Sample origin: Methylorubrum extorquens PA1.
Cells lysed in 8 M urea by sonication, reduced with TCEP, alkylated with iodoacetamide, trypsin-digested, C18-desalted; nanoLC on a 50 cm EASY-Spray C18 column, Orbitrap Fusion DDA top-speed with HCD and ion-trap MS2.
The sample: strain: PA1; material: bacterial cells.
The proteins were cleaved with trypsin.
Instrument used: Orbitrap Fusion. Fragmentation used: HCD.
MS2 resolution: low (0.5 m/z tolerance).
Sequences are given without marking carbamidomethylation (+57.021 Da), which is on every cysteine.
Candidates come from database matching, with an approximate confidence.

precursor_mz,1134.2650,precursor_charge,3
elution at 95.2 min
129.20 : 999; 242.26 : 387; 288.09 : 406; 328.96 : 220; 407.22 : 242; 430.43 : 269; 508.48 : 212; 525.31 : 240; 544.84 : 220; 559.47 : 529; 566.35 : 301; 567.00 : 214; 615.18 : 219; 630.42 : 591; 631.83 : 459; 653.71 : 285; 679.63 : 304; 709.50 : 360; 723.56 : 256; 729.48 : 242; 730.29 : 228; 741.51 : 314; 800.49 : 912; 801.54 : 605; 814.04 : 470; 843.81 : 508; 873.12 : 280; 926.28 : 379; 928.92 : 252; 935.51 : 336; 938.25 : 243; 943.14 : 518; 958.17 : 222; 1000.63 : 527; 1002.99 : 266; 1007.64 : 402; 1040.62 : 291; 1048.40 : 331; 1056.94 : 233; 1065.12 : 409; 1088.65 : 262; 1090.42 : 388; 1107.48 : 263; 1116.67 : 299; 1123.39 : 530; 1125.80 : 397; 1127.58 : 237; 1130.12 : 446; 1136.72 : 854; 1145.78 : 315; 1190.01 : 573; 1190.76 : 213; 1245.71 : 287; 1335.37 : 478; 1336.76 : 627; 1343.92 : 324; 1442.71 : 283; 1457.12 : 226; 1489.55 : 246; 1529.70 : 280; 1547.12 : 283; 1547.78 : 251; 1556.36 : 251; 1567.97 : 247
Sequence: LKPPFPANMGLYGCPTTVNNVESIAVAGTILR
Estimated confidence: good
Formula: C152H246N40O44S2 | Mass error: +1.4 ppm | Cleavages seen: 10 of 31 | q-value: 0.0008
Interpreted peaks:
y2 288.09
y5 559.47
y6 630.42
y7 729.48
y8 800.49
y10 1000.63
y12++ 615.18
b2 242.26
b16++ 873.12
b21++ 1136.72
b25++ 1336.76
b5-NH3 566.35
b14-NH3 1529.70
b21-H2O++ 1127.58
a7 723.56
y8 isotope 801.54